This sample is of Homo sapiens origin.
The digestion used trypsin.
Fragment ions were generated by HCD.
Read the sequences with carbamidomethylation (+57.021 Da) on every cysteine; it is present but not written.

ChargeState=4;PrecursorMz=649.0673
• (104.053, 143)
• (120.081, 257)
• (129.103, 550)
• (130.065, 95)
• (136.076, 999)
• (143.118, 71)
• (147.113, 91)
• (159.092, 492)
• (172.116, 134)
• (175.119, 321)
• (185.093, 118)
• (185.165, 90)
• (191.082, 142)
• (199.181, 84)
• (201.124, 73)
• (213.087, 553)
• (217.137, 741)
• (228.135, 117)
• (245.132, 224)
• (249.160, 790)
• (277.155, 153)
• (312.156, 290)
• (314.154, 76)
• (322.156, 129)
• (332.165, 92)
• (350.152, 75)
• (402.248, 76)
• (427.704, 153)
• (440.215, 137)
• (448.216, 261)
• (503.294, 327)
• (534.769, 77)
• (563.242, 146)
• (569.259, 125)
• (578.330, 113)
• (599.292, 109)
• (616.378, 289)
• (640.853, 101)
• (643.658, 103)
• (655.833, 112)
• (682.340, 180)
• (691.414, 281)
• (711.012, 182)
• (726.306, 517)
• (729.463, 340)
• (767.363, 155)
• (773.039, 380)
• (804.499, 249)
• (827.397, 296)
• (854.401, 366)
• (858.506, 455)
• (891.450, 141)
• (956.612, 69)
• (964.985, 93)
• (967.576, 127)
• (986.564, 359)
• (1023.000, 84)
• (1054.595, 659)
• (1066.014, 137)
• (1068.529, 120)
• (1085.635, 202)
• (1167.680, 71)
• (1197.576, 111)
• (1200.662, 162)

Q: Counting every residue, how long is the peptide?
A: A total of 21 residues.

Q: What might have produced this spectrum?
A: IYWSDFKEDVIETIKYDGTDR [0.99]

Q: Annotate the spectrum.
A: 136.08 (imm. Y), 249.16 (a2), 726.31 (y6), 159.09 (imm. W), 773.04 (y19^3+), 854.40 (y7), 175.12 (y1), 827.40 (y14^2+), 448.22 (y4), 120.08 (imm. F), 711.01 (y18^3+), 427.70 (y7^2+), 277.16 (b2), 563.24 (y5), 891.45 (y15^2+), 1066.01 (y18^2+), 322.16 (internal YW-CO), 1068.53 (y9), 655.83 (y11^2+), 1197.58 (y10), 599.29 (y10^2+), 643.66 (y16^3+), 964.99 (y16^2+), 534.77 (y9^2+), 350.15 (internal YW)
Another precursor seems to contribute: MLSYLINGFIK [z=2] - 147.11 (y1), 245.13 (b2), 332.17 (b3), 578.33 (y5), 691.41 (y6), 804.50 (y7), 1054.60 (y9), 1167.68 (y10)